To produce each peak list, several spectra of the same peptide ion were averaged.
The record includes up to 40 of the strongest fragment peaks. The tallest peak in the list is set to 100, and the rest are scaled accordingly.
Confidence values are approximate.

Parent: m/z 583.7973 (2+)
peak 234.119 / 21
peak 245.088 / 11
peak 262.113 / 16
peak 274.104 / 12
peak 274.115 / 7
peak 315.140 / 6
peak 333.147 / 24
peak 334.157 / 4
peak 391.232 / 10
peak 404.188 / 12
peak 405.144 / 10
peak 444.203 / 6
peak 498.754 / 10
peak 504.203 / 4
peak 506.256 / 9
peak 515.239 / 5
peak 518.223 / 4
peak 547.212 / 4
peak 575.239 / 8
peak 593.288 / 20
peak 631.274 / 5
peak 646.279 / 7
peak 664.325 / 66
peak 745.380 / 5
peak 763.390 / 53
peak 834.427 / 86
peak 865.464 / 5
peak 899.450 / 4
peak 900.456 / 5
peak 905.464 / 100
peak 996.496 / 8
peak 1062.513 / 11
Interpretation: NFAAVASDMLK [almost certain, 99%]
Modified residues: none | Formula: C51H83N13O16S | Share of listed intensity explained: 83% | Bonds covered: 7 of 10
Peak identities: 234.119 a2 | 245.088 b2-NH3 | 262.113 b2 | 274.104 internal-ASD | 315.140 b3-H2O | 333.147 b3 | 334.157 b3 isotope | 391.232 y3 | 404.188 b4 | 405.144 internal-ASDM | 506.256 y4 | 593.288 y5 | 664.325 y6 | 745.380 y7-H2O | 763.390 y7 | 834.427 y8 | 905.464 y9

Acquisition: The sample comes from Zea mays. Peptides were fragmented with CID.